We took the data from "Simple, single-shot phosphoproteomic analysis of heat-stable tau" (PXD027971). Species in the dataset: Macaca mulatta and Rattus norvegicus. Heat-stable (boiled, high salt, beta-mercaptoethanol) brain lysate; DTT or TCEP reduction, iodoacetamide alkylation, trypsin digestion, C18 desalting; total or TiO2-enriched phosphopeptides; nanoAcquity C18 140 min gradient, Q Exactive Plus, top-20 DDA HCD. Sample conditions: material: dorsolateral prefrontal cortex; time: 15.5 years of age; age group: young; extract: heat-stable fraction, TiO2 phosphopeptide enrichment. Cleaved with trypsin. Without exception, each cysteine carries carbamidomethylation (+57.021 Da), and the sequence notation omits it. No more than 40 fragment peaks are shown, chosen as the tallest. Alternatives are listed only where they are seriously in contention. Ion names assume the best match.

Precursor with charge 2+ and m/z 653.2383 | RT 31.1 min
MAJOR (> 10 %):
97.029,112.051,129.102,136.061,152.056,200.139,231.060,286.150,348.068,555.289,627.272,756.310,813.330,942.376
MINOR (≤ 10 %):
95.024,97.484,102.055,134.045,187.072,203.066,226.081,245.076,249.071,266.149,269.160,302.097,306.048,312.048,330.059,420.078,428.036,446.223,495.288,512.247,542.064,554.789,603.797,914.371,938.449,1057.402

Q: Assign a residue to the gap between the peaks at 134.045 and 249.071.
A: The peaks are 115.026 apart, matching aspartate (D) with residue mass 115.027.

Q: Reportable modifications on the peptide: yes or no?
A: Nope.

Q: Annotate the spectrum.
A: 102.055: imm. E, 134.045: y1+, 231.060: y2-H2O+, 249.071: y2+, 286.150: b2+, 302.097: int DEG, 512.247: b4+, 627.272: b5+, 756.310: b6+, 813.330: b7+, 942.376: b8+, 1057.402: b9+

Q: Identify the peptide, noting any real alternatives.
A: REPEDEGEDDD (0.99)

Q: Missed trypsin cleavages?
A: Total missed: 1 (after R1).

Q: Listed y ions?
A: y1 and y2.

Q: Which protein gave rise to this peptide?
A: Acidic leucine-rich nuclear phosphoprotein 32 family member (ANP32A, A0A5F8AEQ7, Macaca mulatta), residues 380 to 390; it is shared, with other genes numbering 1.

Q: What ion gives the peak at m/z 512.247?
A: It is b4+ at m/z 512.247: the first 4 residues (REPE), charge 1+.